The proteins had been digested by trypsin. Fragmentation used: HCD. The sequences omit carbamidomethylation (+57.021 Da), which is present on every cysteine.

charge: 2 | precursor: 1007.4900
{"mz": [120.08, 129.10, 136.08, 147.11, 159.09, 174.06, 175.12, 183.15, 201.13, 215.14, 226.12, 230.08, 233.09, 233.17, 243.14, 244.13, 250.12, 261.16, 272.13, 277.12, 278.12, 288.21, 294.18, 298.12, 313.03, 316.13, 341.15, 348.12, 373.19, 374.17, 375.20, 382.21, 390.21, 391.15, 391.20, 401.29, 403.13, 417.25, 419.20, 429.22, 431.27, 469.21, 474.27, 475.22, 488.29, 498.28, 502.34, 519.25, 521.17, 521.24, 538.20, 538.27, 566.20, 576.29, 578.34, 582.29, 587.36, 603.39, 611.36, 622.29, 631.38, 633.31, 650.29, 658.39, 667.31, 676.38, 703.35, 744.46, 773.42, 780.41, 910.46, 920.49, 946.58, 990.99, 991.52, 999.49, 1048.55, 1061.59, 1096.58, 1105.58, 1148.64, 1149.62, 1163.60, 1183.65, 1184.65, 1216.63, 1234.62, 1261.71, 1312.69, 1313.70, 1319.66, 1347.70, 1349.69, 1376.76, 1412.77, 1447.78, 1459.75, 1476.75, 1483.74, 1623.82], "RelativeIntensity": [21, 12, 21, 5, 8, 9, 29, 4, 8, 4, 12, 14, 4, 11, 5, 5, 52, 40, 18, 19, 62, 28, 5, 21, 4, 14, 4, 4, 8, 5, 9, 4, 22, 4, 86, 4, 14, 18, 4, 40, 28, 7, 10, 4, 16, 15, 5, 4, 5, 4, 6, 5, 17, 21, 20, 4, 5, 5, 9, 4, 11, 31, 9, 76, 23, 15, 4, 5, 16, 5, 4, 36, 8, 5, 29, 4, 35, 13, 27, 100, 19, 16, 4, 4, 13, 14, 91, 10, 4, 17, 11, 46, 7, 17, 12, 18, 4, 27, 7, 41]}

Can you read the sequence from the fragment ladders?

The precursor, m/z 1007.4900 with charge state 2+, has neutral mass 2012.965 Da.

Reading from the C-terminal end, the y series starts at water plus a proton (19.018):
y1 175.12: +156.10 = R
y2 288.21: +113.09 = L/I
y3 417.25: +129.04 = E
y4 488.29: +71.04 = A
y6 658.39: +170.10 = a gap that may be A + V, or G + L/I (this step gives no order)
y7 773.42: +115.03 = D
y8 920.49: +147.07 = F
y? 1048.55: +128.06 = a gap that may be Q, or A + G (this step gives no order)
y? 1105.58: +57.03 = G
y? 1234.62: +129.04 = E
y? 1347.70: +113.08 = L/I
y? 1476.75: +129.05 = E
y? 1623.82: +147.07 = F
MH+ - last y ion: 390.15 = an unassigned stretch

With a proton (1.007) as the starting point, the b ladder from the N-terminus reads:
b2 278.12: +277.11 = a gap that may be N + Y (this step gives no order)
b3 391.20: +113.08 = L/I
b4 538.27: +147.07 = F
b5 667.31: +129.04 = E
b6 780.41: +113.10 = L/I

From these steps alone: [gap 277.11]LFELEG[gap 128.06]FD[gap 170.10]AELR. Any L could be I.

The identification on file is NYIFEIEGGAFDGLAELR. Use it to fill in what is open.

- NY: calculated 277.106, observed 277.11
- GA: calculated 128.059, observed 128.06
- GL: calculated 170.106, observed 170.10
Whole peptide: calculated 2012.984 Da, measured 2012.965.

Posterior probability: 90%
Labelled peaks:
120.08,immonium F
136.08,immonium Y
175.12,y1
215.14,int(EI-CO)
243.14,int(EI)
250.12,a2
277.12,int(FE)
278.12,b2
288.21,y2
373.19,b3-H2O
374.17,b3-NH3
390.21,int(IFE)
391.20,b3
417.25,y3
488.29,y4
519.25,int(FEIE)
521.24,b4-NH3
538.27,b4
650.29,b5-NH3
658.39,y6
667.31,b5
773.42,y7
780.41,b6
920.49,y8
1048.55,y10
1105.58,y11
1234.62,y12
1347.70,y13
1476.75,y14
1623.82,y15